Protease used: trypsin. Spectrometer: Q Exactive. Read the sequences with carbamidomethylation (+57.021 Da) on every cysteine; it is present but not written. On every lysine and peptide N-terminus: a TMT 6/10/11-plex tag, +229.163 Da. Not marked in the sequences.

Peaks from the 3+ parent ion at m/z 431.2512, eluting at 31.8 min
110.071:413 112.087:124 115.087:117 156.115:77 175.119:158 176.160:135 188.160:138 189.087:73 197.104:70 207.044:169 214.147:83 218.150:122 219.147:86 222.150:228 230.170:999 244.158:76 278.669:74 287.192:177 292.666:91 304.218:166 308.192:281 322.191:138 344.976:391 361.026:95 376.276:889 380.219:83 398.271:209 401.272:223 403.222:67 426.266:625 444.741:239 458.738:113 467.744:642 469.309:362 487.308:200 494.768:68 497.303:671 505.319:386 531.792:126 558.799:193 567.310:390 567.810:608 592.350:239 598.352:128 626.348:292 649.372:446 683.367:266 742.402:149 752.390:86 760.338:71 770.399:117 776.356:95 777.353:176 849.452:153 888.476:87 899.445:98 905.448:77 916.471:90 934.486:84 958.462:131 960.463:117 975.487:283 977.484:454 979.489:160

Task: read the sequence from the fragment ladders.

With m/z 431.2512 and charge 3+, the precursor has a neutral mass of 1290.732 Da.

y ladder (C-terminus first), start = water + proton (19.018):
y1 376.276: +357.258 = K(+229.16)
y2 505.319: +129.043 = E
y3 592.350: +87.031 = S
y4 649.372: +57.022 = G
y6 849.452: +200.080 = maybe A + E; order not shown
MH+ exceeds the last y ion by 442.29, corresponding to maybe G + R, or N + V, after taking off the terminal +229.16; order not shown

In the b series, reading runs from the N-terminus and begins at a proton (1.007):
b1 287.192: +286.185 = G with the terminal +229.16
b 916.471: +629.279 = a gap, left open
Gap from the last b ion to MH+ - H2O: 357.26 = K(+229.16)

From b 287.192, y 849.452 and the neutral mass: 156.10 = R

That gives GR[200.080]GSEK; these steps do not settle the rest.

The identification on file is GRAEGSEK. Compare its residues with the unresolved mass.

The gap of 200.080 is AE, calculated 200.080.
Total: 1290.730 Da calculated, 1290.732 Da from the precursor.

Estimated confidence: 0.99
Annotated peaks:
376.276: y1
505.319: y2
592.350: y3
649.372: y4
849.452: y6
287.192: b1
222.150: b2^2
322.191: b4^2
916.471: b7
458.738: b7^2
487.308: y2-H2O
244.158: y2-H2O^2
494.768: y7-NH3^2
426.266: b2-NH3
497.303: b3-NH3
626.348: b4-NH3
683.367: b5-NH3
770.399: b6-NH3
899.445: b7-NH3
888.476: a7
112.087: imm. R-NH3
230.170: intact tag